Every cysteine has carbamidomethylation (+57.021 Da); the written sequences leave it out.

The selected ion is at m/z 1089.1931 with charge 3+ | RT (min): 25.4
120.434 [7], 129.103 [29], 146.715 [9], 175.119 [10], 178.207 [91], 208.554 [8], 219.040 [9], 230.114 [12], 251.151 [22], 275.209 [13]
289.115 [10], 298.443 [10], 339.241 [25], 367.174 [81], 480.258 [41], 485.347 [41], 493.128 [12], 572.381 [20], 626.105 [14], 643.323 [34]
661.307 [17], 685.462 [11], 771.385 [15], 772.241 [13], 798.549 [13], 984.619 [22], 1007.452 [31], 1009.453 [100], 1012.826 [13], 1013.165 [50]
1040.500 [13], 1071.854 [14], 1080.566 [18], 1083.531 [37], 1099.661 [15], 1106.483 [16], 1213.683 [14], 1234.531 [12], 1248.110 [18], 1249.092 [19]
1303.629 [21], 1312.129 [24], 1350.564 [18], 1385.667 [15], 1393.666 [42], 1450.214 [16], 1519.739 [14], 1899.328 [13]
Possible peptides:
- TQHLYQSNEN[+0.9840]SSSSSICKDNADLLSPLKK 0.30
- TQHLYQSN[+0.9840]ENSSSSSICKDNADLLSPLKK 0.30
- TQHLYQSNENSSSSSICKDN[+0.9840]ADLLSPLKK 0.20
- other 0.20
Neutral mass: 3264.557 Da
Marked peaks under the best match:
120.434 [7] "unknown", 129.103 [29] "y1-H2O+", 146.715 [9] "unknown", 175.119 [10] "unknown", 178.207 [91] "unknown", 208.554 [8] "unknown", 219.040 [9] "unknown", 230.114 [12] "b2+", 251.151 [22] "int HL", 275.209 [13] "y2+"
289.115 [10] "unknown", 298.443 [10] "unknown", 339.241 [25] "int PLK", 367.174 [81] "b3+", 480.258 [41] "b4+", 485.347 [41] "y4+", 493.128 [12] "unknown", 572.381 [20] "y5+", 626.105 [14] "unknown", 643.323 [34] "b5+"
661.307 [17] "unknown", 685.462 [11] "y6+", 771.385 [15] "b6+", 772.241 [13] "unknown", 798.549 [13] "y7+", 984.619 [22] "y9+", 1007.452 [31] "unknown", 1009.453 [100] "unknown", 1012.826 [13] "y27+++", 1013.165 [50] "unknown"
1040.500 [13] "unknown", 1071.854 [14] "unknown", 1080.566 [18] "unknown", 1083.531 [37] "precursor-NH3+++", 1099.661 [15] "unknown", 1106.483 [16] "unknown", 1213.683 [14] "y11+", 1234.531 [12] "b22++", 1248.110 [18] "y23++", 1249.092 [19] "unknown"
1303.629 [21] "y24-NH3++", 1312.129 [24] "y24++", 1350.564 [18] "unknown", 1385.667 [15] "unknown", 1393.666 [42] "y25++", 1450.214 [16] "y26++", 1519.739 [14] "unknown", 1899.328 [13] "unknown"

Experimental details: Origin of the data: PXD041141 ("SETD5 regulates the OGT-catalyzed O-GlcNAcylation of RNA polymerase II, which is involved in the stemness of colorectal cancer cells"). The analysed material came from Homo sapiens. Conditions of this sample: material: cells; genotype: overexpression of Flag-tagged SETD5 and OGT; treatment: Thiamet-G (OGA inhibitor); extract: anti-FLAG immunoprecipitation, SETD5 gel band in-gel tryptic digest. Digest: trypsin. The instrument was Orbitrap Fusion Lumos, and the fragmentation method was HCD.